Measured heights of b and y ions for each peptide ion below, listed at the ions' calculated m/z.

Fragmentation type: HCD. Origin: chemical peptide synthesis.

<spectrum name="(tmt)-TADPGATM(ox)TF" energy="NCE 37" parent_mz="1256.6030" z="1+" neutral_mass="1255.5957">
<mzs>267.134 331.218 402.255 517.282 614.335 671.356 740.328 742.393 843.441</mzs>
<intensities>1 12 12 100 2 10 1 9 4</intensities>
<label>"y2+" "b1+" "b2+" "b3+" "b4+" "b5+" "y7+" "b6+" "b7+"</label>
</spectrum>

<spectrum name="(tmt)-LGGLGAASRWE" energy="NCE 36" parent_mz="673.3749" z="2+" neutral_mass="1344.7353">
<mzs>334.140 343.254 400.276 457.297 506.809 570.381 577.273 599.848 627.403 648.310 698.440 769.477 776.369 856.509 889.453 946.474 1003.496</mzs>
<intensities>26 60 16 17 100 18 5 13 25 7 39 27 16 14 5 9 49</intensities>
<label>"y2+" "b1+" "b2+" "b3+" "b9++" "b4+" "y4+" "b10++" "b5+" "y5+" "b6+" "b7+" "y7+" "b8+" "y8+" "y9+" "y10+"</label>
</spectrum>

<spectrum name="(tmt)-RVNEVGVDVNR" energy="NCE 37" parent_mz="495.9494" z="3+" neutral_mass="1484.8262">
<mzs>175.119 193.639 289.162 300.195 364.716 388.230 414.250 442.761 485.340 492.295 503.257 549.809 599.343 602.326 656.365 659.347 728.425 758.416 827.494 884.515 887.458 983.584 1001.501 1098.610 1100.569</mzs>
<intensities>20 4 4 4 18 36 6 17 1 10 20 100 5 8 7 56 5 16 2 9 3 1 4 8 3</intensities>
<label>"y1+" "b1++" "y2+" "b3++" "b4++" "y3+" "b5++" "b6++" "b2+" "b7++" "y4+" "b8++" "b9++" "y5+" "b10++" "y6+" "b4+" "y7+" "b5+" "b6+" "y8+" "b7+" "y9+" "b8+" "y10+"</label>
</spectrum>

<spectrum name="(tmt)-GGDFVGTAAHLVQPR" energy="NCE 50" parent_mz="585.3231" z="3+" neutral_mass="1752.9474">
<mzs>175.119 272.172 287.192 344.213 375.224 400.230 459.240 499.299 606.308 612.383 705.377 749.442 762.398 820.479 863.446 934.483</mzs>
<intensities>14 18 4 5 1 4 100 13 38 13 7 3 9 2 3 2</intensities>
<label>"y1+" "y2+" "b1+" "b2+" "y6++" "y3+" "b3+" "y4+" "b4+" "y5+" "b5+" "y6+" "b6+" "y7+" "b7+" "b8+"</label>
</spectrum>

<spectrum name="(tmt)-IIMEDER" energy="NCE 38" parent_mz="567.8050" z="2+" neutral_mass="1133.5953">
<mzs>175.119 304.162 343.254 419.188 456.338 587.379 679.272 716.421 792.356 831.448 960.491</mzs>
<intensities>25 100 20 4 14 7 2 5 4 25 2</intensities>
<label>"y1+" "y2+" "b1+" "y3+" "b2+" "b3+" "y5+" "b4+" "y6+" "b5+" "b6+"</label>
</spectrum>

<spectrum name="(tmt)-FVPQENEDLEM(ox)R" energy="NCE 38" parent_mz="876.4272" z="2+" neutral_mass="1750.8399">
<mzs>175.119 322.154 377.239 476.307 564.281 701.418 830.461 944.504 1073.547 1188.573 1276.547 1301.657 1430.700</mzs>
<intensities>14 5 100 61 4 4 4 1 1 6 2 1 1</intensities>
<label>"y1+" "y2+" "b1+" "b2+" "y4+" "b4+" "b5+" "b6+" "b7+" "b8+" "y10+" "b9+" "b10+"</label>
</spectrum>

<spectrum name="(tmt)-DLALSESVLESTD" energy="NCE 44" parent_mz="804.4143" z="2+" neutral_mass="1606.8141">
<mzs>134.045 235.092 322.124 345.197 458.281 529.318 642.402 729.434 858.477 945.509 1044.578</mzs>
<intensities>6 13 1 35 38 100 83 33 28 36 4</intensities>
<label>"y1+" "y2+" "y3+" "b1+" "b2+" "b3+" "b4+" "b5+" "b6+" "b7+" "b8+"</label>
</spectrum>

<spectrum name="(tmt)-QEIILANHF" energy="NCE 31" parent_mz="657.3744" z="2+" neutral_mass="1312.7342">
<mzs>166.086 303.145 358.229 417.188 487.271 488.225 574.835 600.355 713.440 826.524 897.561 956.520 1011.604</mzs>
<intensities>1 58 12 14 33 6 22 66 100 71 70 2 81</intensities>
<label>"y1+" "y2+" "b1+" "y3+" "b2+" "y4+" "b8++" "b3+" "b4+" "b5+" "b6+" "y8+" "b7+"</label>
</spectrum>

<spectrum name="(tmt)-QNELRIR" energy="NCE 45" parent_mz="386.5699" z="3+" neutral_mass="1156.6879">
<mzs>175.119 222.656 279.198 288.203 358.229 400.741 472.272 601.314</mzs>
<intensities>100 2 14 38 49 2 31 4</intensities>
<label>"y1+" "y3++" "y4++" "y2+" "b1+" "y6++" "b2+" "b3+"</label>
</spectrum>

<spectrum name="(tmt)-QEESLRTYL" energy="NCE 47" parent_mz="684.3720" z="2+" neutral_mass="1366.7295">
<mzs>132.102 295.165 358.229 486.769 487.271 552.314 616.314 665.398 703.346 752.430 816.430 881.473 1010.515</mzs>
<intensities>5 17 58 9 69 13 88 7 100 16 21 10 9</intensities>
<label>"y1+" "y2+" "b1+" "b6++" "b2+" "y4+" "b3+" "y5+" "b4+" "y6+" "b5+" "y7+" "y8+"</label>
</spectrum>